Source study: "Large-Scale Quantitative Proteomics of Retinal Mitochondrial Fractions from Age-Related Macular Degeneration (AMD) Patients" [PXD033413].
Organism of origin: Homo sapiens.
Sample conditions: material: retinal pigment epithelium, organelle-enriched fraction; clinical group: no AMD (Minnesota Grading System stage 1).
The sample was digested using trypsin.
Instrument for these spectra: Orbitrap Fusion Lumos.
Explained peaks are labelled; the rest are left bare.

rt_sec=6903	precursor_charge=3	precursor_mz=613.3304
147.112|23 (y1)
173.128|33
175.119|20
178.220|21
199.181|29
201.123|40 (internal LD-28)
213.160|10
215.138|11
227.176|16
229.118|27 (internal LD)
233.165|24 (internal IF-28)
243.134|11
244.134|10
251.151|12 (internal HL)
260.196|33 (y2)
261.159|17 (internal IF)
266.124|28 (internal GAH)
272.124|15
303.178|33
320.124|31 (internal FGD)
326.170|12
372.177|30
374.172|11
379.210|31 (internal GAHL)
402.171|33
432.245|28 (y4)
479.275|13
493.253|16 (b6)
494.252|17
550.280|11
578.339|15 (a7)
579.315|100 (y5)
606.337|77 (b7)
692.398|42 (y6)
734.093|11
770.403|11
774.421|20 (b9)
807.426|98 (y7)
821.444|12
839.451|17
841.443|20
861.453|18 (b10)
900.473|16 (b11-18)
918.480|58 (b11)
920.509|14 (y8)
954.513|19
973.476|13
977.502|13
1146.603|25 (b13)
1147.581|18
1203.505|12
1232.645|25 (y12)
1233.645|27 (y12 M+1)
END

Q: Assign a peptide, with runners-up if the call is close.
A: {"GAVGAHLPASGLDIFGDLK": 0.99}

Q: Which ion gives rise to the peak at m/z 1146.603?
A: The ion b13 accounts for m/z 1146.603: the first 13 residues (GAVGAHLPASGLD), charge 1+.